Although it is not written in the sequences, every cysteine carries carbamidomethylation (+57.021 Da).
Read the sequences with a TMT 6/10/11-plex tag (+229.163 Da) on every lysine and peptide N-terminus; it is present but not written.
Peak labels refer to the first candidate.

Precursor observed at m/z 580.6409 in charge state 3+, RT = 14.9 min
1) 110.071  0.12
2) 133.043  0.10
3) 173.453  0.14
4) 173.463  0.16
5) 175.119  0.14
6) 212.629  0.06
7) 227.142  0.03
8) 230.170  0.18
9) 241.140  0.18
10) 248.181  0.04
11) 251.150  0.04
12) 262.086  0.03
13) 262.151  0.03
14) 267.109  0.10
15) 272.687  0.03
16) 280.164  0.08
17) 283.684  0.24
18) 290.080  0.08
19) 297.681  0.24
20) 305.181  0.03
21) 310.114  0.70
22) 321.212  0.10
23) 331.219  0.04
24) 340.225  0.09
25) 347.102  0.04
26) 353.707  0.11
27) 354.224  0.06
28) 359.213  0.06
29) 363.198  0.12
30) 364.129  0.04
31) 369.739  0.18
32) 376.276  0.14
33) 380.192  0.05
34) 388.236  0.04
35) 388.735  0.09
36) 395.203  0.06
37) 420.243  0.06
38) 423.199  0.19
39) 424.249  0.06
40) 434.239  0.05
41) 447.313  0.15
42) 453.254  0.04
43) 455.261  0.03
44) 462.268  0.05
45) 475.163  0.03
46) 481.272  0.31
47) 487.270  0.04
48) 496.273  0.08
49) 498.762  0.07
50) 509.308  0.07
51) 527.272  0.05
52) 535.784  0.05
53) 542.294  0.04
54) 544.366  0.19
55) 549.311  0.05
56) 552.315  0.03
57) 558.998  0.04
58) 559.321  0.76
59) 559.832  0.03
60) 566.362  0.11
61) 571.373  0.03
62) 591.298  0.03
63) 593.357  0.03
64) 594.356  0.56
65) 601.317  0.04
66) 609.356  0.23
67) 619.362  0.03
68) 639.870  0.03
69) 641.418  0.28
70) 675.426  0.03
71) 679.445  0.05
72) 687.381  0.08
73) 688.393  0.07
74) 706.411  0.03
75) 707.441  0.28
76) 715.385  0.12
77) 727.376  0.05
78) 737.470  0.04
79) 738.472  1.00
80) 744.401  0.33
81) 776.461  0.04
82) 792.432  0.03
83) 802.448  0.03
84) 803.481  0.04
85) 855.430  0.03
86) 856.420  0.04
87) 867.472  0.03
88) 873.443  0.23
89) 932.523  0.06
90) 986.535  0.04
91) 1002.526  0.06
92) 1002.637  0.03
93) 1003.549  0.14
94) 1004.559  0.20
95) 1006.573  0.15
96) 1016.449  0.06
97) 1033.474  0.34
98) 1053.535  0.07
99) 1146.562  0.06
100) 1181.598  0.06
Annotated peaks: 175.119: y1, 262.151: y2, 363.198: y3, 462.268: y4, 559.321: y5, 280.164: y5^2, 687.381: y6, 744.401: y7, 873.443: y8, 1033.474: y9, 1146.562: y10, 424.249: b2, 212.629: b2^2, 481.272: b3, 241.140: b3^2, 594.356: b4, 297.681: b4^2, 707.441: b5, 354.224: b5^2, 867.472: b6, 434.239: b6^2, 498.762: b7^2, 1053.535: b8, 527.272: b8^2, 1181.598: b9, 591.298: b9^2, 542.294: y5-NH3, 855.430: y8-H2O, 856.420: y8-NH3, 1016.449: y9-NH3, 566.362: a4, 679.445: a5, 262.086: CE-CO internal, 290.080: CE internal, 347.102: CEG internal, 475.163: CEGQ internal, 110.071: imm(H), 133.043: imm(C(cam)), 230.170: whole tag
Peptide matches:
  GHGLICEGQPVTSR (very strong)
Mods: only the fixed ones
Elemental formula: C70[13C]4H123N22[15N]O23S
Monoisotopic mass: 1738.8987 Da
Matched intensity: 45%
Bond coverage: 12 of 13
Protein: FGGY carbohydrate kinase domain-containing protein (FGGY, Q96C11)
Location: 275-288
Species: Homo sapiens
Residues the ladder does not order: G1-H2

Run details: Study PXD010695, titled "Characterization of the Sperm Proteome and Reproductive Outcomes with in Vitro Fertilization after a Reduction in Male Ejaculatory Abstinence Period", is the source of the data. Sample from Homo sapiens. Recorded for this sample: material: sperm from semen; clinical group: normal. Enzyme used for proteolysis: trypsin. Measured on Orbitrap Fusion (HCD).